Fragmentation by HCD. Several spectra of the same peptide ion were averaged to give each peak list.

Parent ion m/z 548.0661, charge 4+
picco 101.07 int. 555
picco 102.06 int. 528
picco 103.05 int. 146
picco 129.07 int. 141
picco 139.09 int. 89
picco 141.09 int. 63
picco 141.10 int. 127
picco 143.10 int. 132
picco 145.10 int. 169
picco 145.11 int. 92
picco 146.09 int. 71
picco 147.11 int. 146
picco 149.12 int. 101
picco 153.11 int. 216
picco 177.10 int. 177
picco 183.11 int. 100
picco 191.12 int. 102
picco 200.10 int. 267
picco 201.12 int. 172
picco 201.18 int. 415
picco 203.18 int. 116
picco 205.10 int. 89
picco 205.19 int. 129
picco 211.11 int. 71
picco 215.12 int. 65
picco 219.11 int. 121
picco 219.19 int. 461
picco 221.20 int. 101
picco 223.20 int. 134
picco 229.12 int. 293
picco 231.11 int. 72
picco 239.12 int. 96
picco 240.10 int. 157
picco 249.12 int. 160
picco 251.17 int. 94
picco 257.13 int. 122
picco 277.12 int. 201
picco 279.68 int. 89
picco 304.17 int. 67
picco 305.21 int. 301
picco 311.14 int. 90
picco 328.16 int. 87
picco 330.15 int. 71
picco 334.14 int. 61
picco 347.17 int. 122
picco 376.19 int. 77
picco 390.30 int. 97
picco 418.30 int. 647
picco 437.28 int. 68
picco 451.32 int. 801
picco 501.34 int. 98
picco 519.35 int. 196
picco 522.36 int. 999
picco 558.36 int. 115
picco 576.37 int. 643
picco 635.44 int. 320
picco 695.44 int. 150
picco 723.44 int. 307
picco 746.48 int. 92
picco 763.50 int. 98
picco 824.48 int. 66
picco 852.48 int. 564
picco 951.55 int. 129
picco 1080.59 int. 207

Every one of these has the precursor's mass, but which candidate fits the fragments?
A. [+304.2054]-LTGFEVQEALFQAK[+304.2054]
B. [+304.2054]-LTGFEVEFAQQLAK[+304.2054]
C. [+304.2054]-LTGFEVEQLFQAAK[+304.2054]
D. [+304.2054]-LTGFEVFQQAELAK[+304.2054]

B

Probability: 99%
Fragment matches: {"y2": 522.36, "y1": 451.32, "b1": 418.30, "b3": 576.37, "b5": 852.48, "imm(Q)": 101.07, "imm(E)": 102.06, "y3": 635.44, "b4": 723.44, "tag ion": 305.21, "EV internal": 229.12, "AQ internal": 200.10, "b7": 1080.59, "FE internal": 277.12, "b2": 519.35, "GF-CO internal": 177.10, "EV-CO internal": 201.12, "FE-CO internal": 249.12, "a4": 695.44, "b6": 951.55, "FAQ internal": 347.17, "QQ internal": 257.13, "FA internal": 219.11, "b3-H2O": 558.36, "FA-CO internal": 191.12, "y4": 763.50, "b2-H2O": 501.34, "a1": 390.30, "y4-NH3": 746.48, "GF internal": 205.10, "AQQ internal": 328.16, "FEV internal": 376.19, "EV-H2O internal": 211.11, "a5": 824.48, "GFE internal": 334.14}